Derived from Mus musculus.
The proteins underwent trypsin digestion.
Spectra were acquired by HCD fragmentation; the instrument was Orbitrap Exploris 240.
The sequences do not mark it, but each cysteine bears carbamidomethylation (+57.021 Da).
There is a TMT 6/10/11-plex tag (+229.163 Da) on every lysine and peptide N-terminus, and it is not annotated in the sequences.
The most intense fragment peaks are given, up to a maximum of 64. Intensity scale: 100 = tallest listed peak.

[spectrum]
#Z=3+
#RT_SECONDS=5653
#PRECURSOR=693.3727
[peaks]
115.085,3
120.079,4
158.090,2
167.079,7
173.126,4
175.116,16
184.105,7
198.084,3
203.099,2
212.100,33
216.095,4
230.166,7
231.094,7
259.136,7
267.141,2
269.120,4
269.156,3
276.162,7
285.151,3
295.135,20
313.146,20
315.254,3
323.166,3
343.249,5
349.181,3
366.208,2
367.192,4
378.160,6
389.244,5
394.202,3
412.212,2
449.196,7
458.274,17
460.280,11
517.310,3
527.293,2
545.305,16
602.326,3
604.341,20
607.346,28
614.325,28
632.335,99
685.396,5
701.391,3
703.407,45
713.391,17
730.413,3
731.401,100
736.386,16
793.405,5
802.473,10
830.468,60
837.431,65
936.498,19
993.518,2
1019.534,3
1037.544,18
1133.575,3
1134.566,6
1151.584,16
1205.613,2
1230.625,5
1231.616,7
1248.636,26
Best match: LDSSVVPNTVTEFAITR
P(correct): 0.99
Mods: only the fixed ones | Calculated monoisotopic mass: 2077.1258 Da | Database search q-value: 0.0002 | From protein: Tenascin-R (Tnr, Q8BYI9) | Protein positions: 906-922 | Protein's organism: Mus musculus | Precursor neutral mass: 2077.096 Da
Matched peaks: 120.079 (imm(F)), 158.090 (y1-NH3), 175.116 (y1), 184.105 (int PN-CO), 198.084 (int NT-H2O), 203.099 (int TE-CO), 212.100 (int PN), 216.095 (int NT), 230.166 (intact tag), 231.094 (int TE), 259.136 (y2-NH3), 276.162 (y2), 295.135 (int PNT-H2O), 313.146 (int PNT), 315.254 (a1), 343.249 (b1), 378.160 (int TEF), 389.244 (y3), 412.212 (int VPNT), 449.196 (int TEFA), 458.274 (b2), 460.280 (y4), 517.310 (a3), 527.293 (b3-H2O), 545.305 (b3), 604.341 (a4), 607.346 (y5), 614.325 (b4-H2O), 632.335 (b4), 703.407 (a5), 713.391 (b5-H2O), 731.401 (b5), 736.386 (y6), 802.473 (a6), 830.468 (b6), 837.431 (y7), 936.498 (y8), 1019.534 (y9-H2O), 1037.544 (y9), 1133.575 (y10-H2O), 1134.566 (y10-NH3), 1151.584 (y10), 1230.625 (y11-H2O), 1231.616 (y11-NH3), 1248.636 (y11)